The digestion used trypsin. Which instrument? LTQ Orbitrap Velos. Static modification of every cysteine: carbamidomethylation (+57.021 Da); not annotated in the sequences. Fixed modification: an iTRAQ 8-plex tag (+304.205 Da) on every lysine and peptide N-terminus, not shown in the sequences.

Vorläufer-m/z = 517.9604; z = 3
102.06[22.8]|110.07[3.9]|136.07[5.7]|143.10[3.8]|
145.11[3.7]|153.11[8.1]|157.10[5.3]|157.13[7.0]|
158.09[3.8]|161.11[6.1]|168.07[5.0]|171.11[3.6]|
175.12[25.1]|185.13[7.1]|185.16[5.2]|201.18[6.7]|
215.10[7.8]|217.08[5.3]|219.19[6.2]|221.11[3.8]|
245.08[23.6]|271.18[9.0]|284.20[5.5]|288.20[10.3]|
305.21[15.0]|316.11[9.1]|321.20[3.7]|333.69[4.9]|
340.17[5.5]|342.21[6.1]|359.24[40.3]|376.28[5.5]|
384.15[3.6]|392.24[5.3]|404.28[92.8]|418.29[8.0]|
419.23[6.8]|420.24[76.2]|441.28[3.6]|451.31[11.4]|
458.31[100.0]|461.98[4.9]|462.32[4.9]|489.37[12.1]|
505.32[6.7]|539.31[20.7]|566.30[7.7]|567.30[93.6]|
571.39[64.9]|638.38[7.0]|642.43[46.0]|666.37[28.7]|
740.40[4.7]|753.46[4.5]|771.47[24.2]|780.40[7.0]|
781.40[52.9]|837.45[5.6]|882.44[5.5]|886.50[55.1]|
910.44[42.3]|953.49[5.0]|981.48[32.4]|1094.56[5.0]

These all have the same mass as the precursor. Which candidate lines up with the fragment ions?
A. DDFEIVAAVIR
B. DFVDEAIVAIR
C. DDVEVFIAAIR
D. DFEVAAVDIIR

Candidate B, DFVDEAIVAIR.

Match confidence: secure
Annotated peaks: {"y1": 175.12, "y2": 288.20, "y3": 359.24, "y4": 458.31, "y5": 571.39, "y6": 642.43, "y7": 771.47, "y8": 886.50, "b1": 420.24, "b2": 567.30, "b3": 666.37, "b4": 781.40, "b5": 910.44, "b6": 981.48, "b7": 1094.56, "y1-NH3": 158.09, "y2-NH3": 271.18, "y3-NH3": 342.21, "y4-NH3": 441.28, "y7-H2O": 753.46, "a1": 392.24, "a2": 539.31, "a3": 638.38, "int AI-CO": 157.13, "int VA": 171.11, "int AI": 185.13, "int VD": 215.10, "int DE-CO": 217.08, "int DE": 245.08, "int AIV": 284.20, "int DEA": 316.11, "imm E": 102.06}